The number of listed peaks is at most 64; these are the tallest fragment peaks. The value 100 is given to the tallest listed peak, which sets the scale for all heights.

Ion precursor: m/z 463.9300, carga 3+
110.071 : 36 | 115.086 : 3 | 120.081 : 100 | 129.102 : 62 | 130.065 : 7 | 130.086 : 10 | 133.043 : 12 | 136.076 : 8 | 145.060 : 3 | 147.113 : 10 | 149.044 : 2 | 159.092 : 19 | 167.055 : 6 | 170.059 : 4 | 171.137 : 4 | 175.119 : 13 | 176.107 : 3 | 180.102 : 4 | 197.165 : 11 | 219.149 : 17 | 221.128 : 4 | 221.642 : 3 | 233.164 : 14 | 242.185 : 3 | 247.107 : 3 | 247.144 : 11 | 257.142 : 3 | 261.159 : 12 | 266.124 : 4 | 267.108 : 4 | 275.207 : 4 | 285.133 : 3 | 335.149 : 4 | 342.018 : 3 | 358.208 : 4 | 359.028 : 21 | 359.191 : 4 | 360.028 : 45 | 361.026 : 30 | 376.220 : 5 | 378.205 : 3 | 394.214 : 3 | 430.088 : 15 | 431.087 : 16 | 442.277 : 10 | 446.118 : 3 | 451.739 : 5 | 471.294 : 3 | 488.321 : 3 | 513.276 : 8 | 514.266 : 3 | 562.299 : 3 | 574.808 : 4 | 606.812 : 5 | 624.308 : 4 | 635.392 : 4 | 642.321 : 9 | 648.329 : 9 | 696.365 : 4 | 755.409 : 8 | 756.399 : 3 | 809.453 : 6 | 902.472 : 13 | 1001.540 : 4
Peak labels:
147.11 → y1 +K
376.22 → y3 +QT
513.28 → y4 +H
257.14 → y4^2+
642.32 → y5 +E
755.41 → y6 +L
378.21 → y6^2+
902.47 → y7 +F
451.74 → y7^2+
1001.54 → y8 +V
574.81 → y9^2+ +F
242.19 → b2 +KI
488.32 → b4 +FV
635.39 → b5 +F
129.10 → y1-H2O
130.09 → y1-NH3
358.21 → y3-H2O
359.19 → y3-NH3
180.10 → y3-NH3^2+
624.31 → y5-H2O
471.29 → b4-NH3
394.21 → internal FVF
110.07 → imm H
120.08 → imm F
Best match: KIFVFLEHQTK (confidence 90%)
Elemental formula: C67H104N16O16; Theoretical neutral mass: 1388.7816 Da; Share of listed intensity explained: 47%; Organism: Homo sapiens; Neutral mass: 1388.768 Da; Order taken from the database: K1-I2, Q9-T10

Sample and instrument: Source organism: Homo sapiens. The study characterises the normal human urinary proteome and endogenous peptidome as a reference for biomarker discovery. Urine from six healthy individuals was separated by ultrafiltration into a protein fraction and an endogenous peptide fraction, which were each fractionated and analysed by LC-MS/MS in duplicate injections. The sample: material: urine; clinical group: healthy; extract: protein fraction (ultrafiltration retentate, digested); fraction: fraction 7-9; method: LC-MS/MS, Q Exactive. For these spectra the fragmentation method was HCD.